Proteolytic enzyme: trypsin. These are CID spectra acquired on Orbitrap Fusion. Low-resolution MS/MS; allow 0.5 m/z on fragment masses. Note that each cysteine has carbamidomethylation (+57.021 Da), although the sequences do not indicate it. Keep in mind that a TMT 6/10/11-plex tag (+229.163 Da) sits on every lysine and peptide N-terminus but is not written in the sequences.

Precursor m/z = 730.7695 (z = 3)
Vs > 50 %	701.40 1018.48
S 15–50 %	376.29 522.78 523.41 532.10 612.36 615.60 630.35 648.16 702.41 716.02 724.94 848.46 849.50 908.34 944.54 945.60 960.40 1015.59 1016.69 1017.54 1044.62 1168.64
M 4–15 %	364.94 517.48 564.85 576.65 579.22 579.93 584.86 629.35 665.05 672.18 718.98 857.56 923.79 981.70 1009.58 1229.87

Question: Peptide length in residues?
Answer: Its length is 16 residues.

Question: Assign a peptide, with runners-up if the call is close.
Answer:
- DATIAFLTLASEVKPR (high, 99%)

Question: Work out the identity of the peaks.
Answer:
y4(2+): 364.94
b8-18(2+): 522.78
b8(2+): 532.10
y8(2+): 564.85
b4-18 or y3-17: 612.36
y9(2+): 615.60
y3: 629.35
b4: 630.35
y10(2+): 672.18
b5: 701.40
b5 M+1: 702.41
precursor-18(3+): 724.94
b6: 848.46
b6 M+1: 849.50
y5: 857.56
y15(2+): 923.79
y6: 944.54
b14(2+): 960.40
y7: 1015.59
b8-18: 1044.62
y9: 1229.87

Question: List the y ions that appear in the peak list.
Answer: y3, y4, y5, y6, y7, y8, y9, y10 and y15.

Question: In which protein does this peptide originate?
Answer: Neopullulanase 2 (PAPYR_9306, A0ABQ8UE99), residues 477 to 492.

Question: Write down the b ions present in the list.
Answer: b4, b5, b6, b8 and b14.

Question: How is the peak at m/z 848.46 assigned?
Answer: The ion b6 gives the peak at m/z 848.46; it corresponds to the first 6 residues (DATIAF), charge 1+.